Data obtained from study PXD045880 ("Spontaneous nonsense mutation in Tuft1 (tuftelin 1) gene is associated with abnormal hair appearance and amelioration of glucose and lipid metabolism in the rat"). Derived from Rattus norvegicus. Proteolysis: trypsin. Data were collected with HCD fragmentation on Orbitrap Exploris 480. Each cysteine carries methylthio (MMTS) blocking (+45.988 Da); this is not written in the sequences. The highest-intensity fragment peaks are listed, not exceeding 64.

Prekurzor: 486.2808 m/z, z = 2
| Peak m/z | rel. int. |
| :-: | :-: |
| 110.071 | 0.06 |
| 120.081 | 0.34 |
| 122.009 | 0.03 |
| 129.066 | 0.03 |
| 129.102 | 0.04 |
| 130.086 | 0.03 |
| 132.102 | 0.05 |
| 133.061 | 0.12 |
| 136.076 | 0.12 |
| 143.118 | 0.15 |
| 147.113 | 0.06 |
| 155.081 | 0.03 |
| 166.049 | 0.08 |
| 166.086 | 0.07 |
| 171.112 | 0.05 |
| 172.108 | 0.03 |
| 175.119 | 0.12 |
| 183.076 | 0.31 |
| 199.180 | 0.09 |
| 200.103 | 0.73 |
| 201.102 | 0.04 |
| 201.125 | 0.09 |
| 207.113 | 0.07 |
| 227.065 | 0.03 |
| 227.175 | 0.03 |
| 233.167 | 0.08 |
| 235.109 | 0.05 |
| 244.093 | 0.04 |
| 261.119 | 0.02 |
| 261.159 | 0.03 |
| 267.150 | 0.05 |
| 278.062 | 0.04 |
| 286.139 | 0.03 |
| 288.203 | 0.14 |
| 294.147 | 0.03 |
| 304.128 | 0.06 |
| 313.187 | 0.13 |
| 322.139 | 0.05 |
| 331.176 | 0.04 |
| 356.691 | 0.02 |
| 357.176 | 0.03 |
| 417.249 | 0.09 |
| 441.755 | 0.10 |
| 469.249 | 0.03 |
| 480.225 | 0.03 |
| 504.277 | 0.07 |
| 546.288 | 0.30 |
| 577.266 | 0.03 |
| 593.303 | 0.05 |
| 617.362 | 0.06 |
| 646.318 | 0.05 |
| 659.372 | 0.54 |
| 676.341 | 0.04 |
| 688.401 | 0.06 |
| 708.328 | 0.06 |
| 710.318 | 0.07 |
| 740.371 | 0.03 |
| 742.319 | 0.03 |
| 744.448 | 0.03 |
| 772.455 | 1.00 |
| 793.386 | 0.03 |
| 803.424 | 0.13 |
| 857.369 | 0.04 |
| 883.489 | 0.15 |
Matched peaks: y1 +R (175.119) | y2 +L (288.203) | y3 +E (417.249) | y4 +E (546.288) | y5 +L (659.372) | y6 +L (772.455) | b2 +AQ (200.103) | b3 +L (313.187) | y7-NH3 (883.489) | y7-H2O++ (441.755) | b2-NH3 (183.076) | a2 (172.108) | internal LL-CO (199.180) | internal LL (227.175)
Assignment: AQLLEELR 0.99
PTMs: none | Chemical formula: C42H74N12O14 | Calculated mass: 970.5447 Da | Precursor error: +2.4 ppm | Matched intensity: 57% | Bonds covered: 6 of 7 | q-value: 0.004 | Protein match: PNKD metallo-beta-lactamase domain containing (Pnkd, D3ZXB0) | Residues: 408-415 | Precursor neutral mass: 970.547 Da | Residues the ladder does not order: A1-Q2